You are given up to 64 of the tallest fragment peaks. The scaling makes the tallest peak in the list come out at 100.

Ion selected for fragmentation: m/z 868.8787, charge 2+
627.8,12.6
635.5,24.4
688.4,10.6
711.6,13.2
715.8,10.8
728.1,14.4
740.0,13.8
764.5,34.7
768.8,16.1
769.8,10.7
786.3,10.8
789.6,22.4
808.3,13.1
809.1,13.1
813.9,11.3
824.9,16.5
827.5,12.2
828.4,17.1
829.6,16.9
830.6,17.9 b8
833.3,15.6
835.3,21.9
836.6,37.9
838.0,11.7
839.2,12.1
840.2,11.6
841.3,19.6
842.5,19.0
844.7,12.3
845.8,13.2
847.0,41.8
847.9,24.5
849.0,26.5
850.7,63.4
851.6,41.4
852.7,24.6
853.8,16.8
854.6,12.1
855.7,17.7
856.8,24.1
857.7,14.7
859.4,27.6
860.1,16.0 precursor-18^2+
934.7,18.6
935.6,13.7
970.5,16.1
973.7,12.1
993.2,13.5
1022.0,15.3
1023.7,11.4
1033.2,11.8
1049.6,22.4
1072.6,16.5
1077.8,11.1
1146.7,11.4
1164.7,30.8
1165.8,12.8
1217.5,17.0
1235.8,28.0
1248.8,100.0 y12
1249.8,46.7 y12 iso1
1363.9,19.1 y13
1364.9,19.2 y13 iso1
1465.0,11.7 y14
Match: SNATDPEDDETTGLGSK
ID confidence: fairly confident, 90%
Calculated mass: 1735.7384 Da | Precursor error: +2.5 ppm | Bond coverage: 4 of 16 | Protein match: Uncharacterized protein (SELMODRAFT_403998, D8QT89) | Location: 229-245 | Species: Selaginella moellendorffii | Precursor neutral mass: 1735.743 Da | Residues the ladder does not order: S1-A3, P6-D8, D9-K17

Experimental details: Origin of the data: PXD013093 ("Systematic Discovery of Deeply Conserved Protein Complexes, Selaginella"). The sample was obtained from Selaginella moellendorffii. The sample: run type: fraction series; material: green tissue; extract: native protein extract, size exclusion chromatography; fraction: SEC fraction 20. Enzyme used for proteolysis: trypsin. Run on Orbitrap Fusion Lumos. The fragment scans are low resolution (about ±0.5 m/z).